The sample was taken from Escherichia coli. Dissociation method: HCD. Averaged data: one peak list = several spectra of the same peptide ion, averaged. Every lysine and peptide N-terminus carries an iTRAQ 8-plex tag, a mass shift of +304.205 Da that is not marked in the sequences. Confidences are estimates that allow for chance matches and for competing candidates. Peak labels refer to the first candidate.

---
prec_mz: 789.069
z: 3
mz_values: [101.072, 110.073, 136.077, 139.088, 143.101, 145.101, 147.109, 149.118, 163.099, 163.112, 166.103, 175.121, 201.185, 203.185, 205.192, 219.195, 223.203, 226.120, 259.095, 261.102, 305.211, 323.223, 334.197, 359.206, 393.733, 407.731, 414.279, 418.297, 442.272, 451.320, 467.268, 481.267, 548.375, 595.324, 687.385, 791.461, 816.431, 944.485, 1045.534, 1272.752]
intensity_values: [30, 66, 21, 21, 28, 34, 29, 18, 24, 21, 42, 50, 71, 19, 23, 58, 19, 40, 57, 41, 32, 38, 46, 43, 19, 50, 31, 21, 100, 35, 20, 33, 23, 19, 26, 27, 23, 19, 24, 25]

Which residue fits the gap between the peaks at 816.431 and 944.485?
Observed 128.054, residue mass 128.059, matched to glutamine (Q).

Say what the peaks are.
442.272,b1
110.073,imm. H
175.121,y1
407.731,b4 2+
334.197,b3 2+
359.206,y3
481.267,b5 2+
305.211,cleaved tag
414.279,a1
101.072,imm. Q
687.385,y6
1045.534,y9
816.431,y7
595.324,b7 2+
944.485,y8

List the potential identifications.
{"HPQFFVEMTQESLQPSR": "very high"}

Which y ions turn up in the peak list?
y1, y3, y6, y7, y8 and y9.

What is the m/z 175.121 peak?
The peak at m/z 175.121 comes from y1, that is, the last residue (R), charge 1+.